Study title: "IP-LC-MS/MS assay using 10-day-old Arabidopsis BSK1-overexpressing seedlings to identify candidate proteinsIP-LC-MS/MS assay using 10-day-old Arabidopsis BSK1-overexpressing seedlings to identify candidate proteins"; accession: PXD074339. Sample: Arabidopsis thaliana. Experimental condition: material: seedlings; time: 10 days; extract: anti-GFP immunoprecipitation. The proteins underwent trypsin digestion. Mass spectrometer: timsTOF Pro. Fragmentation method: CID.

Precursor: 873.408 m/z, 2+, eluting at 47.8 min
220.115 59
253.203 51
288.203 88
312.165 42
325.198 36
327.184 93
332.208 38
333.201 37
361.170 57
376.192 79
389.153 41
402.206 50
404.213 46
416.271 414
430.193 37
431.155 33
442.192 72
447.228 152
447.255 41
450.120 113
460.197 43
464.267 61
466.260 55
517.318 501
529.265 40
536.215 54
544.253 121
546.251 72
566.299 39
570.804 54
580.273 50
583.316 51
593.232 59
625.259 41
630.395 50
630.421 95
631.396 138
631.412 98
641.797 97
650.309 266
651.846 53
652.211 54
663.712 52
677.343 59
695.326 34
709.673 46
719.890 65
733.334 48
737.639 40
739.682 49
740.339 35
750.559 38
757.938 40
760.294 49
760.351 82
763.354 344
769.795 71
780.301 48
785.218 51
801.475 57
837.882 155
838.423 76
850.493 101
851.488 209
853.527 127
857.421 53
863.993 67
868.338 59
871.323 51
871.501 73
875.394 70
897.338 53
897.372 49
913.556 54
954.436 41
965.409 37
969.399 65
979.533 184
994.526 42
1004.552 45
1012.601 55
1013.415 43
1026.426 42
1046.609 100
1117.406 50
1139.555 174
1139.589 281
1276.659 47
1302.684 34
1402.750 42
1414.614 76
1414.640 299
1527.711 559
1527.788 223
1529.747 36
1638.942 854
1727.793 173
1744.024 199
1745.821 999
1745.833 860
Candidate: AFLDC(cam)C(cam)E(cam)YITQLR
Probability: 0.65
Other possibilities: another sequence or form (confidence 0.35)
Fragment annotation:
288.203: y2
517.318: y4
630.395: y5
979.533: y7
1139.555: y8
1414.614: y10
1527.711: y11
837.882: y12^2+
447.228: b4